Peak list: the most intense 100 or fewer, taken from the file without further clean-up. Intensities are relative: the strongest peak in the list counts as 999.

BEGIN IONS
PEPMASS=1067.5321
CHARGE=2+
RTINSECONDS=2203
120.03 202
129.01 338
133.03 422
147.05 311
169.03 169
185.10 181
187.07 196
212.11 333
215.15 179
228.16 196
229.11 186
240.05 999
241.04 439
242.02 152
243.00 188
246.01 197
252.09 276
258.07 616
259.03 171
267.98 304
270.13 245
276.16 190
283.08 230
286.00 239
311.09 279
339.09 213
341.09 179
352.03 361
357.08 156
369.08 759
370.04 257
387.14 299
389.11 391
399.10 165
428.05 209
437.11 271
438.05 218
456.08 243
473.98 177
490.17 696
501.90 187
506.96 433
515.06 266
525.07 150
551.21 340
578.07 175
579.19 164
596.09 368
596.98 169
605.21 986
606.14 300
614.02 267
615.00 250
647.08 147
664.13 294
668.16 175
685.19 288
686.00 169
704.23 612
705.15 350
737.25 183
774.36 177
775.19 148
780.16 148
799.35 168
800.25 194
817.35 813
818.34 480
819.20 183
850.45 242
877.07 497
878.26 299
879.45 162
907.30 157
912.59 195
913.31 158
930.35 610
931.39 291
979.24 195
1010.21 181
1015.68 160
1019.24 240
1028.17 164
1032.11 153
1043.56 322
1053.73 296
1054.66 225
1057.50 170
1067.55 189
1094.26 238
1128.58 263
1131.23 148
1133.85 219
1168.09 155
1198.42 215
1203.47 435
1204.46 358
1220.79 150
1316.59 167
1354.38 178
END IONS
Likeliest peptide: EQESSAADLC[Carbamidomethyl]LLLVDTLEK (0.99)
Elemental formula: C90H152N22O35S | Theoretical neutral mass: 2133.0511 Da | Error: -0.7 ppm | Source protein: Golgi to ER traffic protein 4 homolog (CG9853, Q9VN19) | Organism: Drosophila melanogaster | Neutral mass: 2133.050 Da
Annotated peaks:
ion	m/z
y1-H2O	129.01
y1	147.05
b2-H2O	240.05
b2	258.07
y2	276.16
b3-H2O	369.08
b3	387.14
y3	389.11
b4-H2O	456.08
b4	473.98
y4	490.17
y5	605.21
y5 13C	606.14
b7-H2O	685.19
b7-H2O 13C	686.00
y6	704.23
y6 13C	705.15
y7-H2O	799.35
b8-H2O	800.25
y7	817.35
y7 13C	818.34
b9-H2O	913.31
y8	930.35
y9	1043.56
y10	1203.47
y11	1316.59

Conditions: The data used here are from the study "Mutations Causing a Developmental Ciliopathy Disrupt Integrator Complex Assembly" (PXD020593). Organisms in this study: Drosophila melanogaster and Homo sapiens. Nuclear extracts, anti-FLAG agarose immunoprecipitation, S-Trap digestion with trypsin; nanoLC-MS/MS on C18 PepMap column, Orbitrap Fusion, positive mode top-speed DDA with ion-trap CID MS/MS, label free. Conditions of this sample: strain: S2. The sample was digested using trypsin. Recorded on Orbitrap Fusion. Fragment m/z values are accurate only to about 0.5.